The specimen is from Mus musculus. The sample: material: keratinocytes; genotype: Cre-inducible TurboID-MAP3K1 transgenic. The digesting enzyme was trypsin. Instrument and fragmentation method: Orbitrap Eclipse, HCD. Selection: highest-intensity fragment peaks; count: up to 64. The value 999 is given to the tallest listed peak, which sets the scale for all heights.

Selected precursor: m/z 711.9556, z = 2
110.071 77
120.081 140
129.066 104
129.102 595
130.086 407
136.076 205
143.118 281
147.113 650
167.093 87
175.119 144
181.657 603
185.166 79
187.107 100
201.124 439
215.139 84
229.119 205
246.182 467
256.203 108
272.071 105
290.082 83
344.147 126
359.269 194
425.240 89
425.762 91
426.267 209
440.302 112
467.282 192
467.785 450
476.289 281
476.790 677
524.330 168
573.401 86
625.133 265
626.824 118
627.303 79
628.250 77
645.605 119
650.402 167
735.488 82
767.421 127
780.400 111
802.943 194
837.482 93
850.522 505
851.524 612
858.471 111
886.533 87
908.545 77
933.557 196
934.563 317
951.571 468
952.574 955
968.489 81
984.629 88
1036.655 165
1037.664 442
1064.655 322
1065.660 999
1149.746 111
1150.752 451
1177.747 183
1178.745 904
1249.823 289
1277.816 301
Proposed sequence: (+57.02)-LLRPVVDTILVK [40%]
Matched peaks: 129.102 -> y1-H2O; 130.086 -> y1-NH3; 143.118 -> a1; 147.113 -> y1; 246.182 -> y2; 256.203 -> a2; 359.269 -> y3; 425.762 -> b7²⁺; 440.302 -> b3; 467.282 -> b8-H2O²⁺; 476.289 -> b8²⁺; 573.401 -> y5; 735.488 -> b6; 850.522 -> b7; 933.557 -> b8-H2O; 951.571 -> b8; 1036.655 -> a9; 1064.655 -> b9; 1149.746 -> a10; 1177.747 -> b10